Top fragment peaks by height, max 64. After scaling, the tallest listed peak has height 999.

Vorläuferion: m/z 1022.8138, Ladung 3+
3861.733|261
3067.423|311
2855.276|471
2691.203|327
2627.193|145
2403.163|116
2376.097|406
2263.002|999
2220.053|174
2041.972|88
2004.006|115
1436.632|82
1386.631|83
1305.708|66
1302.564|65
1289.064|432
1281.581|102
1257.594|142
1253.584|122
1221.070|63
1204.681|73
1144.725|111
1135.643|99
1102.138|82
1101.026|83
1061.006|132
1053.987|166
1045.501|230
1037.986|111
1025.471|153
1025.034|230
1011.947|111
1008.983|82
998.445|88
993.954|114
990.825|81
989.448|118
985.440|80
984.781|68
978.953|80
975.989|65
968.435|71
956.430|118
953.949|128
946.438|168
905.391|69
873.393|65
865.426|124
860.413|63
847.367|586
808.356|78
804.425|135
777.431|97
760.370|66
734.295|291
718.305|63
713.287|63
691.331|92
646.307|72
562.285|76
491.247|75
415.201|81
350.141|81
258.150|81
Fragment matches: no ion series assigned
Proposed peptide: unidentified
Measured neutral mass: 3065.420 Da

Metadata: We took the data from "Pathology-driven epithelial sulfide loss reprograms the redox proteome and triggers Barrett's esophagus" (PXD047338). The sample originates from Homo sapiens. Sample details: material: esophageal biopsy. The protein sample was treated with trypsin for digestion. Instrument = timsTOF Pro 2.